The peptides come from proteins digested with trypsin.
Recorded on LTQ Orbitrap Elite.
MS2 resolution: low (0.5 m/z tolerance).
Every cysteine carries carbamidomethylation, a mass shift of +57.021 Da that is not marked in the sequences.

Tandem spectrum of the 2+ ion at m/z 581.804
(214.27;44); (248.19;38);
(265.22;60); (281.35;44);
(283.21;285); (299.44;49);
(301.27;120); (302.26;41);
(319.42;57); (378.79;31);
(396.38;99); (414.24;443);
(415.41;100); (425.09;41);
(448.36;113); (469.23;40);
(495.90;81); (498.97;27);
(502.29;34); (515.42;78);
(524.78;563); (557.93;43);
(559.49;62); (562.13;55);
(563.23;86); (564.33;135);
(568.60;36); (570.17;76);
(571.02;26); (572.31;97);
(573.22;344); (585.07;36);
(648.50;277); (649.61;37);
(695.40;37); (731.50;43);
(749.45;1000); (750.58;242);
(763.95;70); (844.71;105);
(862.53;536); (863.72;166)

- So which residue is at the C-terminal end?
  Lysine, K.

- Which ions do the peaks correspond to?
  248.19: y2 | 283.21: b3-H2O | 301.27: b3 | 319.42: y3 | 396.38: b4-H2O | 414.24: b4 | 415.41: b4 13C | 448.36: y4 | 495.90: y9++ | 515.42: b5 | 524.78: y10++ | 559.49: y5-H2O | 573.22: prec-H2O++ | 648.50: y6 | 649.61: y6 13C | 731.50: y7-H2O | 749.45: y7 | 750.58: y7 13C | 862.53: y8 | 863.72: y8 13C

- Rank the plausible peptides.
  {"DGKITAEEATK": "very strong"}

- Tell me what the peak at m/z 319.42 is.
  Identity of m/z 319.42: y3 - the last 3 residues (ATK), charge 1+.

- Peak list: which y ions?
  y2, y3, y4, y6, y7, y8, y9 and y10.